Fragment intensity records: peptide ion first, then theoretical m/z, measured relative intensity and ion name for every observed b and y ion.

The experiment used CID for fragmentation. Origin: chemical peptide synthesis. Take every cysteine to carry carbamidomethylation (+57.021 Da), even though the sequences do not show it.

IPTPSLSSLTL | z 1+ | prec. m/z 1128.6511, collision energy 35
409.245 20 b4
496.277 150 b5
520.298 50 y5
609.361 110 b6
633.382 70 y6
696.393 90 b7
720.414 40 y7
783.425 260 b8
817.467 999 y8
896.509 380 b9
918.514 200 y9
997.556 799 b10
1015.567 529 y10

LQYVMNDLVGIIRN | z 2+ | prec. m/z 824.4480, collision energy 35
242.150 50 b2
289.162 130 y2
402.246 400 y3
405.213 130 b3
504.282 100 b4
507.291 20 y9++
515.330 120 y4
572.352 999 y5
622.345 70 y11++
635.322 90 b5
671.420 310 y6
703.877 170 y12++
749.365 160 b6
758.421 729 b13++
767.906 90 y13++
784.504 160 y7
864.392 70 b7
899.531 140 y8
977.476 100 b8
1013.574 320 y9
1076.544 380 b9
1133.566 100 b10
1144.614 500 y10
1243.683 240 y11
1246.650 390 b11
1359.734 230 b12
1406.746 320 y12

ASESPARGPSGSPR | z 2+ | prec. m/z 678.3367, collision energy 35
272.172 30 y2
416.225 20 y4
491.265 70 y10++
503.257 10 y5
534.781 999 y11++
591.281 20 b13++
599.302 20 y12++
600.310 80 y6
642.818 50 y13++
657.331 270 y7
699.342 70 b7
756.363 30 b8
940.448 30 b10
981.522 10 y10
997.470 20 b11
1084.502 90 b12
1181.555 20 b13

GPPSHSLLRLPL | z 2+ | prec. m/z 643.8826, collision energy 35
229.155 430 y2
252.134 30 b3
282.132 20 b6++
339.166 90 b4
342.239 170 y3
473.267 290 b9++
474.803 170 y8++
476.225 350 b5
498.340 579 y4
518.319 40 y9++
529.809 899 b10++
563.257 200 b6
566.846 420 y10++
578.335 579 b11++
611.424 480 y5
615.372 999 y11++
676.341 200 b7
724.508 340 y6
789.425 340 b8
811.540 939 y7
945.526 400 b9
948.599 440 y8
1035.631 280 y9
1058.611 979 b10
1132.684 759 y10